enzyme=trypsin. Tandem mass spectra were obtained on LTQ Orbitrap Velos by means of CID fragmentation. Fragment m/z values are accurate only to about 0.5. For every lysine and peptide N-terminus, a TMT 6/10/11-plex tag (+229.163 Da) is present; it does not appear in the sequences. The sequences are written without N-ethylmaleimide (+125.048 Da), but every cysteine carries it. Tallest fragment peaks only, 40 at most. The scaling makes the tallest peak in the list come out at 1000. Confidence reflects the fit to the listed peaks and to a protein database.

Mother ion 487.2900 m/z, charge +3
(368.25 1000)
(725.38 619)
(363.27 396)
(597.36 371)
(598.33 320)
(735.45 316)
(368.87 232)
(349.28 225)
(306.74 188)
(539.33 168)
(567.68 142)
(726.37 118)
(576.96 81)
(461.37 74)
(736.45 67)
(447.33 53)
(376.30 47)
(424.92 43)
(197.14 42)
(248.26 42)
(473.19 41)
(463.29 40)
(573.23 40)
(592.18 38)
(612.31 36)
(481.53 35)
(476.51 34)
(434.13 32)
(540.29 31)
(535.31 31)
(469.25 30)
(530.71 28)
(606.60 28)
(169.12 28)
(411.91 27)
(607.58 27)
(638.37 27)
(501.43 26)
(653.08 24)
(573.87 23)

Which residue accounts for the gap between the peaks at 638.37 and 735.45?
The observed gap, 97.08, agrees with the residue mass of proline (P), 97.05.

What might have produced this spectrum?
1) MHNIPVYK - 99%

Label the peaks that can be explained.
b3++ (306.74), b4++ (363.27), y4++ (368.25), y1+ (376.30), b5++ (411.91), y5++ (424.92), b6++ (461.37), y2+ (539.33), y2+ isotope (540.29), b3+ (612.31), y3+ (638.37), b4+ (725.38), b4+ isotope (726.37), y4+ (735.45), y4+ isotope (736.45)

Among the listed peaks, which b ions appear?
b3, b4, b5 and b6.

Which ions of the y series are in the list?
y1, y2, y3, y4 and y5.

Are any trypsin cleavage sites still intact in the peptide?
Missed sites: 0.

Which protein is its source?
Large ribosomal subunit protein mL49 (Mrpl49, Q9CQ40), residues 91 to 98.